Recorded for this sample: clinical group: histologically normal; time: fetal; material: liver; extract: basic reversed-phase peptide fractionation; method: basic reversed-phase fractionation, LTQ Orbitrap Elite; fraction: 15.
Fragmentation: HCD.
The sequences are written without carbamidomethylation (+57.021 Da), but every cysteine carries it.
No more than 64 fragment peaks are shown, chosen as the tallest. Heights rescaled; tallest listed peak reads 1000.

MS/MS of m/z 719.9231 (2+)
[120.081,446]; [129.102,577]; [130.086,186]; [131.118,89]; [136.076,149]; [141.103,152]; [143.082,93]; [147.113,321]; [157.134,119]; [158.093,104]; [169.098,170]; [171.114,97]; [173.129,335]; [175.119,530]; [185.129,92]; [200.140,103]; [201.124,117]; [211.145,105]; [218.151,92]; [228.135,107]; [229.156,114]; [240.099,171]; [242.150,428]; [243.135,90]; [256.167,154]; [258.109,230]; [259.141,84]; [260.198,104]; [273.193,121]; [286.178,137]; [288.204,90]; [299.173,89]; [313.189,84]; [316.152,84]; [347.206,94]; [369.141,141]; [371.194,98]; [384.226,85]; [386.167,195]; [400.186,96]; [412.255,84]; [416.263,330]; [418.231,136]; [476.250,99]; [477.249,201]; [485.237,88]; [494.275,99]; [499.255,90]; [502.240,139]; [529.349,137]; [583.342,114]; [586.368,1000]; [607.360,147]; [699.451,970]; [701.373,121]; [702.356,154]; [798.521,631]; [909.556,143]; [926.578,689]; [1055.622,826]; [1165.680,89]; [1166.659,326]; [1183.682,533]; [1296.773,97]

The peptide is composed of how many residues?
Length: 14 residues.

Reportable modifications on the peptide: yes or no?
No modifications to list.

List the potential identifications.
1. AAIQEQVLGLGALR, 99%

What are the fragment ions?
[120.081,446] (none); [129.102,577] (none); [130.086,186] (none); [131.118,89] (none); [136.076,149] (none); [141.103,152] (none); [143.082,93] (b2); [147.113,321] (none); [157.134,119] (int(AI-CO)); [158.093,104] (y1-NH3); [169.098,170] (none); [171.114,97] (int(LG)); [173.129,335] (none); [175.119,530] (y1); [185.129,92] (int(AI)); [200.140,103] (int(QV-CO)); [201.124,117] (none); [211.145,105] (none); [218.151,92] (none); [228.135,107] (int(QV)); [229.156,114] (none); [240.099,171] (int(QE-H2O)); [242.150,428] (int(IQ)); [243.135,90] (none); [256.167,154] (b3); [258.109,230] (int(QE)); [259.141,84] (none); [260.198,104] (none); [273.193,121] (none); [286.178,137] (none); [288.204,90] (y2); [299.173,89] (int(GLGA)); [313.189,84] (int(AIQ)); [316.152,84] (none); [347.206,94] (none); [369.141,141] (none); [371.194,98] (int(IQE)); [384.226,85] (b4); [386.167,195] (int(QEQ)); [400.186,96] (none); [412.255,84] (none); [416.263,330] (y4); [418.231,136] (none); [476.250,99] (none); [477.249,201] (none); [485.237,88] (int(QEQV)); [494.275,99] (none); [499.255,90] (int(IQEQ)); [502.240,139] (none); [529.349,137] (y5); [583.342,114] (y11-H2O²⁺); [586.368,1000] (y6); [607.360,147] (none); [699.451,970] (y7); [701.373,121] (none); [702.356,154] (none); [798.521,631] (y8); [909.556,143] (y9-NH3); [926.578,689] (y9); [1055.622,826] (y10); [1165.680,89] (y11-H2O); [1166.659,326] (y11-NH3); [1183.682,533] (y11); [1296.773,97] (y12)

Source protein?
Hsp70-binding protein 1 (HSPBP1, Q9NZL4), residues 177 to 190.

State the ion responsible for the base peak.
The peak at m/z 586.368 belongs to y6, i.e. the last 6 residues (GLGALR), charge 1+.

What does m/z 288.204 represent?
Identity of m/z 288.204: y2 - the last 2 residues (LR), charge 1+.